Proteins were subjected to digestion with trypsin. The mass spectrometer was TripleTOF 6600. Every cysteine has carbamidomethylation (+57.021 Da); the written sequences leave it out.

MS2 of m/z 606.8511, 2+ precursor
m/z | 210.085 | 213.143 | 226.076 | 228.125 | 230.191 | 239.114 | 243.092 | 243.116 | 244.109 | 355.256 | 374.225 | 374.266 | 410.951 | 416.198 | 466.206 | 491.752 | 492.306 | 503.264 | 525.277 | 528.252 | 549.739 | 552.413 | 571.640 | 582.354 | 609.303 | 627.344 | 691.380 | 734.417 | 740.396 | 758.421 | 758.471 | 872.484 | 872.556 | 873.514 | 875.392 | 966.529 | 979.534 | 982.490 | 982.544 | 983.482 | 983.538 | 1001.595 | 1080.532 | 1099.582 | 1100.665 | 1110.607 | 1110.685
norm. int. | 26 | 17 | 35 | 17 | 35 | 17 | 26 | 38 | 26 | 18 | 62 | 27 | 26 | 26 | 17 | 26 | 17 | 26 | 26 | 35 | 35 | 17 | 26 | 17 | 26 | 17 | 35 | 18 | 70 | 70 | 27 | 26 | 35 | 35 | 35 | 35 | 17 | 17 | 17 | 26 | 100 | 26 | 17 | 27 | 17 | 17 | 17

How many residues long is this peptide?
11 amino acid residues.

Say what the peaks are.
y9-17 983.538, y7 758.421, b7 740.396, y3 374.225, y10 1099.582, b6-18 609.303, y9-18^2 491.752, y8 872.484, y9-18 982.544

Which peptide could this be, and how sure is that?
IVQNGDIVLNK
Conf.: high
Other contenders: none